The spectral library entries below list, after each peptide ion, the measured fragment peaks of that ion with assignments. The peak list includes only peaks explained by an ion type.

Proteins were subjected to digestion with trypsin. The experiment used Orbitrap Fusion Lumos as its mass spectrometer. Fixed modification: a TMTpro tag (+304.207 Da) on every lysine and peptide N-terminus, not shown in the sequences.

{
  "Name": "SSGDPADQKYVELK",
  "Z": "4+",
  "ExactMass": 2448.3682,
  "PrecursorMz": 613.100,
  "ions": [[136.076, 0.093, "imm(Y)"], [284.124, 0.171, "int. DPA"], [305.214, 0.187, "cleaved tag"], [392.245, 0.035, "b1"], [412.183, 0.054, "int. PADQ"], [451.320, 0.308, "y1"], [536.300, 0.067, "b3"], [561.367, 0.070, "int. QK"], [564.403, 0.249, "y2"], [633.316, 0.031, "b4-H2O"], [651.326, 1.000, "b4"], [675.438, 0.056, "y3-H2O"], [676.393, 0.104, "int. DQK"], [693.446, 0.345, "y3"], [747.905, 0.238, "b9²⁺"], [792.514, 0.126, "y4"], [819.415, 0.109, "b6"], [829.436, 0.068, "b10²⁺"], [934.441, 0.090, "b7"], [955.578, 0.071, "y5"]]
}
Conf.: high

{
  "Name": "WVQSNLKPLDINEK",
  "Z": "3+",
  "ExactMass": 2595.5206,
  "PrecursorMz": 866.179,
  "ions": [[305.214, 0.430, "cleaved tag"], [451.321, 0.348, "y1"], [463.298, 0.162, "a1"], [491.291, 0.483, "b1"], [580.363, 0.110, "y2"], [590.362, 0.335, "b2"], [694.405, 0.371, "y3"], [718.419, 0.119, "b3"], [732.943, 1.000, "b7²⁺"], [782.978, 0.129, "y8²⁺"], [805.452, 0.089, "b4"], [807.489, 0.471, "y4"], [895.525, 0.362, "b10²⁺"], [896.024, 0.458, "b10²⁺ 13C"], [919.495, 0.190, "b5"], [922.515, 0.179, "y5"], [1032.584, 0.216, "b6"], [1115.631, 0.129, "y7-NH3"], [1132.653, 0.890, "y7"], [1464.882, 0.113, "b7"]]
}
Conf.: high

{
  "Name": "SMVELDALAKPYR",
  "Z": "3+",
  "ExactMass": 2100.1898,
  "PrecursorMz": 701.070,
  "ions": [[175.118, 0.276, "y1"], [305.214, 0.285, "cleaved tag"], [392.247, 0.216, "b1"], [418.206, 0.216, "y3-NH3"], [435.233, 0.505, "y3"], [523.285, 0.278, "b2"], [561.849, 1.000, "y7²⁺"], [622.352, 0.340, "b3"], [751.397, 0.488, "b4"], [833.982, 0.188, "b10²⁺"], [855.476, 0.138, "y12²⁺"], [867.537, 0.176, "y4"], [979.509, 0.565, "b6"], [1122.696, 0.355, "y7"], [1237.720, 0.241, "y8"], [1350.795, 0.200, "y9"], [1479.849, 0.246, "y10"]]
}
Conf.: high